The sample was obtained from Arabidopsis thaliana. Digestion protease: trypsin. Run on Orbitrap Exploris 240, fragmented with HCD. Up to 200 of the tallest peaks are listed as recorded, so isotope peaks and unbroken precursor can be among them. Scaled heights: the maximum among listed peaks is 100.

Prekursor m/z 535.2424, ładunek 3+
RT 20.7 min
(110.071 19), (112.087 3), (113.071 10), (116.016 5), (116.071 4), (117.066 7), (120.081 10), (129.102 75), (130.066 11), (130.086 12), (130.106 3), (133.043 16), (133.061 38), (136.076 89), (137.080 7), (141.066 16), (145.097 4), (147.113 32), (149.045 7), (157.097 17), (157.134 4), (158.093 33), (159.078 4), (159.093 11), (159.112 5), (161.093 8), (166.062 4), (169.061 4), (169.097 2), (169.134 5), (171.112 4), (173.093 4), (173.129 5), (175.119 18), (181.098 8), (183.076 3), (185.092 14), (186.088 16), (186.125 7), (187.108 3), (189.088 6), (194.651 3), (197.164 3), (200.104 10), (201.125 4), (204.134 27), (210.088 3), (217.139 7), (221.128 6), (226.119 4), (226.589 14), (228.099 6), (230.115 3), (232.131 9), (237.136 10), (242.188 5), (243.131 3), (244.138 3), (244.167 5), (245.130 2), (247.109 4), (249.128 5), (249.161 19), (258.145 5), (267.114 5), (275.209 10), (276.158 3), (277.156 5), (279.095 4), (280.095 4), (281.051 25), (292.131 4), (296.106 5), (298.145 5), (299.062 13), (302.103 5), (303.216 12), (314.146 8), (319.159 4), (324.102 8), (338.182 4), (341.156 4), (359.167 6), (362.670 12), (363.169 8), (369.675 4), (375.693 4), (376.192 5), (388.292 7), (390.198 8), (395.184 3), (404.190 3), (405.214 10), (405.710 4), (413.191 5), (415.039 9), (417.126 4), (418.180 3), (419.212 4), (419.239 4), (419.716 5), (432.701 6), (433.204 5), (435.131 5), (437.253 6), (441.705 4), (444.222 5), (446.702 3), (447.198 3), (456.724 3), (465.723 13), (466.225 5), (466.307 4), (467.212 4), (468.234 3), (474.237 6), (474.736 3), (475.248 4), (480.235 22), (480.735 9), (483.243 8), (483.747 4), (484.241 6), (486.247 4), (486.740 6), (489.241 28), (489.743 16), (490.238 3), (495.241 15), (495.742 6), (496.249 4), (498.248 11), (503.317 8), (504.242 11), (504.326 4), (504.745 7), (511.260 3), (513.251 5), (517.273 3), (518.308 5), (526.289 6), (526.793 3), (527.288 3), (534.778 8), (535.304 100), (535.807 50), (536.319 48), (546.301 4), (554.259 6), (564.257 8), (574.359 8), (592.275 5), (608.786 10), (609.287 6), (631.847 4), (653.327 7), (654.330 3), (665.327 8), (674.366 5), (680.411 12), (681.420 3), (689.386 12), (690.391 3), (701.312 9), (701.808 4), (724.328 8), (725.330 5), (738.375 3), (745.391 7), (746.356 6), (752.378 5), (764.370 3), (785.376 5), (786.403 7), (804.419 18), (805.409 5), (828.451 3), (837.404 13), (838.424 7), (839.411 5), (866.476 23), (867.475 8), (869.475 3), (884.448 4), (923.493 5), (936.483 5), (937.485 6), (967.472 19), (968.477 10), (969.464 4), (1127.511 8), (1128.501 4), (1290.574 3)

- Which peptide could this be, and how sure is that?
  {"NAQYC[Carbamidomethyl]YDDADLKK": "secure, 99%"}

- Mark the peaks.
  imm(Y) at 136.076 | y1-H2O at 129.102 | a2 at 158.093 | y1 at 147.113 | y8 at 967.472 | y7 at 804.419 | imm(C(cam)) at 133.043 | b2 at 186.088 | y1-NH3 at 130.086 | y6 at 689.386 | y8 isotope at 968.477 | y2 at 275.209 | y11-NH3^2+ at 701.312 | y9^2+ at 564.257 | y9 at 1127.511 | internal AQY at 363.169 | b3 at 314.146 | y4 at 503.317 | y5 at 574.359 | y7-H2O at 786.403 | imm(Y) isotope at 137.080 | y3 at 388.292 | y8^2+ at 484.241 | b2-NH3 at 169.061 | y11-NH3^2+ isotope at 701.808 | internal DDAD at 417.126 | y6 isotope at 690.391 | y10 at 1290.574 | y3^2+ at 194.651 | y1-H2O isotope at 130.106